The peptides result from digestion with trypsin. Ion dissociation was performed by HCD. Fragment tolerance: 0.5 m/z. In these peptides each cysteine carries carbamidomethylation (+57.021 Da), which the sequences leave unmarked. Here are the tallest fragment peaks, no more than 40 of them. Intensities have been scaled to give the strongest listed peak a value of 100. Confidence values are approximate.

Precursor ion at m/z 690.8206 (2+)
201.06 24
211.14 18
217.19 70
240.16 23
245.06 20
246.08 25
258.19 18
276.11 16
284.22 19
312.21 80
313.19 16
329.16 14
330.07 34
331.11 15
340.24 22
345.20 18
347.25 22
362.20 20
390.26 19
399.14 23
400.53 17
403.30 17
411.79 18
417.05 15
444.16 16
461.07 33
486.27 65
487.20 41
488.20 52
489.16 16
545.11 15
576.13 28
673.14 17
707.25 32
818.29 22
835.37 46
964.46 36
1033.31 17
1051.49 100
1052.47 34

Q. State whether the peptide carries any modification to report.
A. No, nothing to report.

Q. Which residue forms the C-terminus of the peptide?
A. Lysine (K).

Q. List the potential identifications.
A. DTLSEQMDNTVK
Assignment confidence: high

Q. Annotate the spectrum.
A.
b2: 217.19
y2: 246.08
b3-H2O: 312.21
y3-H2O: 329.16
b3: 330.07
y3: 347.25
b4-H2O: 399.14
b4: 417.05
y4-NH3: 444.16
y4: 461.07
y5: 576.13
y6: 707.25
y7-NH3: 818.29
y7: 835.37
y8: 964.46
y9: 1051.49
y9 13C: 1052.47

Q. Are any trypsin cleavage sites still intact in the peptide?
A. No missed sites.

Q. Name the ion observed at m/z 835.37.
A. m/z 835.37 represents y7, namely the last 7 residues (QMDNTVK), charge 1+.

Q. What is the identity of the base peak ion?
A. m/z 1051.49 is labelled y9, which refers to the last 9 residues (SEQMDNTVK), charge 1+.

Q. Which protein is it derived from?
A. Polyketide biosynthesis protein PksE (pksE, O34787), residues 236 to 247.